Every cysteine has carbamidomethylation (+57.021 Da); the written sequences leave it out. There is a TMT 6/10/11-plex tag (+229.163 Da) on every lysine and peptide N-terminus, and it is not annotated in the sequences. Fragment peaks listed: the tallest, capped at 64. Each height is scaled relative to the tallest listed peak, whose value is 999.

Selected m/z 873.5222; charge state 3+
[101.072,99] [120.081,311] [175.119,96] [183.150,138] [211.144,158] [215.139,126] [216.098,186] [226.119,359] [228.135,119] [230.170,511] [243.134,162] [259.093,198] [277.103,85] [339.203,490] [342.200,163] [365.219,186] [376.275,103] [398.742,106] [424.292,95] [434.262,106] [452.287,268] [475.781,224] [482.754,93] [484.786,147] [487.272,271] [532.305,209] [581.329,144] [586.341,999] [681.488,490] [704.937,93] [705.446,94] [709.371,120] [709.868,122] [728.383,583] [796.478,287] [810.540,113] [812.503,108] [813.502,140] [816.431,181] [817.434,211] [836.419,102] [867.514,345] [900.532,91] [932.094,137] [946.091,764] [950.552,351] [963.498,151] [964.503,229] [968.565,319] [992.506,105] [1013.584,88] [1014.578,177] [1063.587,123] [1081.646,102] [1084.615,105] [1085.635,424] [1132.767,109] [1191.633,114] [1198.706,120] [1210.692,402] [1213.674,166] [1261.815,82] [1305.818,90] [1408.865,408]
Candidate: QEVPLATLEPLLKPQLIEE
Match confidence: 0.99
Formula: C115[13C]8H206N24[15N]2O35; Error: +3.8 ppm; Bonds covered: 10 of 18; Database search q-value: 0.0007; Specificity: one end was not made by the enzyme; Order taken from the database: Q1-E2, P4-L5, P10-L12, P14-I17
Interpreted peaks:
* 586.34 = b3
* 946.09 = b13++
* 728.38 = y6
* 230.17 = intact tag
* 681.49 = int(PLLK)
* 339.20 = int(PQL)
* 1085.64 = y7
* 1408.87 = y10
* 1210.69 = b9
* 226.12 = int(PQ)
* 950.55 = b7-H2O
* 867.51 = b6
* 968.57 = b7
* 796.48 = b5
* 487.27 = b2
* 452.29 = int(PQLI)
* 259.09 = y2-H2O
* 243.13 = int(LE)
* 211.14 = int(PL)
* 581.33 = int(PQLIE)
* 183.15 = int(PL-CO)
* 215.14 = int(TL)
* 1081.65 = b8
* 101.07 = Q immonium
* 704.94 = y10++
* 277.10 = y2

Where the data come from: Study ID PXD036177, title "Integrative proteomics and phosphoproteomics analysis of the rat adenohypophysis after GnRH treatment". Sample from Rattus norvegicus. Conditions of this sample: material: adenohypophysis; multiplexed conditions: negative control and GnRH (gonadorelin) treated. The peptides result from digestion with trypsin. Acquired on Q Exactive HF with HCD.